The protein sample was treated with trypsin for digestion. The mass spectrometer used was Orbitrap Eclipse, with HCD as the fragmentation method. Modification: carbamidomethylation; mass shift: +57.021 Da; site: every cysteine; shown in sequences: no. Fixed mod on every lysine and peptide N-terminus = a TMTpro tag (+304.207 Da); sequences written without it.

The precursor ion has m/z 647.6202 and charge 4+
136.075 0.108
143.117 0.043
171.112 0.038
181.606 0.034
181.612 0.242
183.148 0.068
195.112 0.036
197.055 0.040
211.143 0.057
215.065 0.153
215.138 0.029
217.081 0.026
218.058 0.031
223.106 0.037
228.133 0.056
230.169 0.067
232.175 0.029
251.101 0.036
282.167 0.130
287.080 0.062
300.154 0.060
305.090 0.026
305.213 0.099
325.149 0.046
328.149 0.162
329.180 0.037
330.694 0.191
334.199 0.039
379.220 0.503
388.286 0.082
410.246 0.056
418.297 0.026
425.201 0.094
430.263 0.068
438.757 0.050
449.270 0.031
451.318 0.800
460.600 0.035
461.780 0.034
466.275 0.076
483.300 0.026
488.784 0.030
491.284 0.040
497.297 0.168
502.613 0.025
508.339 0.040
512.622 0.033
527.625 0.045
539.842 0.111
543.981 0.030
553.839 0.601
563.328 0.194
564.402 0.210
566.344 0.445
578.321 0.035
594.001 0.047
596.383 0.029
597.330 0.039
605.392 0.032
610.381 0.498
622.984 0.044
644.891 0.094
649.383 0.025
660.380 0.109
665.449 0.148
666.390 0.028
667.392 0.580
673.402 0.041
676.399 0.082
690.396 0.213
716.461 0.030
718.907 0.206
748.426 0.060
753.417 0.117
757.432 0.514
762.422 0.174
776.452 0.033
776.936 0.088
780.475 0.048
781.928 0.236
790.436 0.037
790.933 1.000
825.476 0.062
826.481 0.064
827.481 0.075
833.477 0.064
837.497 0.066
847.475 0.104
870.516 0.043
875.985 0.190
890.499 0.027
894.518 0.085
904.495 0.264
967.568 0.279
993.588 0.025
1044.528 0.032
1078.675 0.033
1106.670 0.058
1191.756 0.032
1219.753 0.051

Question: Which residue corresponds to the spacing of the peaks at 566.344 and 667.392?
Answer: Observed difference: 101.048. Matching residue: threonine (T). Residue mass: 101.048.

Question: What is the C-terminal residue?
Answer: K = lysine.

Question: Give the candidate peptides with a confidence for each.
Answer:
1. HRPQVAIICGSGLGGLTDK	99%

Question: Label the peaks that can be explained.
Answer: {"internal VA-CO": 143.117, "internal VA": 171.112, "internal LT": 215.138, "internal TD": 217.081, "internal CG": 218.058, "internal QV": 228.133, "internal CGS-H2O": 287.080, "internal CGS": 305.090, "cleaved tag": 305.213, "internal GGLT": 329.180, "y3++": 334.199, "y5-H2O++": 410.246, "y6-H2O++": 438.757, "y1": 451.318, "b9+++": 460.600, "b5++": 461.780, "b6-NH3++": 488.784, "b6++": 497.297, "b12+++": 527.625, "b7++": 553.839, "y2": 566.344, "b8++": 610.381, "y3-H2O": 649.383, "y3": 667.392, "b9++": 690.396, "b10++": 718.907, "b11-H2O++": 753.417, "b11++": 762.422, "y4": 780.475, "b12-H2O++": 781.928, "b12++": 790.933, "y5": 837.497, "b13++": 847.475, "b14++": 875.985, "y6": 894.518, "b15++": 904.495, "b6": 993.588, "a7": 1078.675, "b7": 1106.670, "a8": 1191.756, "b8": 1219.753}

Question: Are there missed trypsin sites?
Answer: The peptide contains none.

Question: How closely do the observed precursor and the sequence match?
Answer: The error is -1.7 ppm relative to the theoretical m/z of 647.6213.

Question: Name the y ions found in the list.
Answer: y1, y2, y3, y4, y5 and y6.